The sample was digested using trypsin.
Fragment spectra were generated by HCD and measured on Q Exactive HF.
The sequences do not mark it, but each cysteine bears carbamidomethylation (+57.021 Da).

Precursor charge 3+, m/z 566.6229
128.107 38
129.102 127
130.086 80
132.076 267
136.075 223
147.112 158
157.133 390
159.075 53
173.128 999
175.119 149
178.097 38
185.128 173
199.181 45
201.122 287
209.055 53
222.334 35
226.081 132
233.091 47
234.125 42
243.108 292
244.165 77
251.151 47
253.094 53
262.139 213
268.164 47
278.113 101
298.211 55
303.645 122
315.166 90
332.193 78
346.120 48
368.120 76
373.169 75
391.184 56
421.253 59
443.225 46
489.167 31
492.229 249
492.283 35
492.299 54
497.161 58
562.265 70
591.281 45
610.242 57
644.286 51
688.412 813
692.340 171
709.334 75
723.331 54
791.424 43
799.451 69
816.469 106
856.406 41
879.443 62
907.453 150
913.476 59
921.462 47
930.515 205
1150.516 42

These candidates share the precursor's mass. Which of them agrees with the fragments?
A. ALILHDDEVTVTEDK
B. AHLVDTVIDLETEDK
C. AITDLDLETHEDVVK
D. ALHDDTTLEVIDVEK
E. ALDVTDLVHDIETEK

A

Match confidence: very high
Ions assigned: 129.102 = y1-H2O | 130.086 = y1-NH3 | 147.112 = y1 | 157.133 = a2 | 185.128 = b2 | 262.139 = y2 | 298.211 = b3 | 332.193 = b6++ | 368.120 = internal HDD | 373.169 = y3-H2O | 391.184 = y3 | 492.229 = y4 | 497.161 = internal HDDE | 644.286 = y11++ | 692.340 = y6 | 791.424 = y7 | 907.453 = b8 | 1150.516 = y10